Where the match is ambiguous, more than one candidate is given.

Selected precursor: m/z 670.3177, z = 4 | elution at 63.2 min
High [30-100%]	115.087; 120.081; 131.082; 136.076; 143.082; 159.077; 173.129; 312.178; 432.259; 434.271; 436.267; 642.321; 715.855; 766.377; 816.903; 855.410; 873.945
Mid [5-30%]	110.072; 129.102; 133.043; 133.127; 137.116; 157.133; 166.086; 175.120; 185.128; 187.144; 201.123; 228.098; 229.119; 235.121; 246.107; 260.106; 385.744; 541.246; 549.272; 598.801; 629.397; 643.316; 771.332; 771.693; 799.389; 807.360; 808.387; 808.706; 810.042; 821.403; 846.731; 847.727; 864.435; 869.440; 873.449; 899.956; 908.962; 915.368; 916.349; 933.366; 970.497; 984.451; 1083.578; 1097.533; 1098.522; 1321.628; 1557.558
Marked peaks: 816.903 = y14 2+; 312.178 = y2; 120.081 = immonium F; 766.377 = y13 2+; 131.082 = a2; 642.321 = y11 2+; 715.855 = y12 2+; 159.077 = b2; 173.129 = SL-CO internal; 855.410 = y7; 873.945 = y15 2+ M+1; 873.449 = y15 2+; 1097.533 = y9; 201.123 = SL internal; 175.120 = y1; 133.043 = immonium C(cam); 908.962 = y16 2+; 984.451 = y8; 916.349 = b10-NH3; 246.107 = b3; 157.133 = AL-CO internal; 933.366 = b10; 549.272 = y9 2+; 808.387 = y14-NH3 2+; 228.098 = b3-H2O; 915.368 = b10-H2O; 541.246 = y4; 864.435 = y15-H2O 2+; 110.072 = immonium H; 185.128 = AL internal; 598.801 = y10 2+; 229.119 = LD internal; 899.956 = y16-H2O 2+
Possible identities:
1. SASLDNGGC[+57.0215]ALTTFSVLEGEKNN[+0.9840]HR - moderate, 75%
2. SASLDNGGC[+57.0215]ALTTFSVLEGEKN[+0.9840]NHR - very low, 20%
These differ only in where the modification sits.
Source protein: Sterol O-acyltransferase 1 (SOAT1, P35610)
Protein positions: 84-108

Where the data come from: The sample comes from Homo sapiens. Sample conditions: extract: whole proteome; method: triplex SILAC (light/medium/heavy), basic reversed-phase fractionation, Q Exactive; silac mix: light DMSO, medium lenalidomide 1 uM, heavy lenalidomide 10 uM; fraction: 05. Digested with trypsin. Fragmentation was carried out by HCD.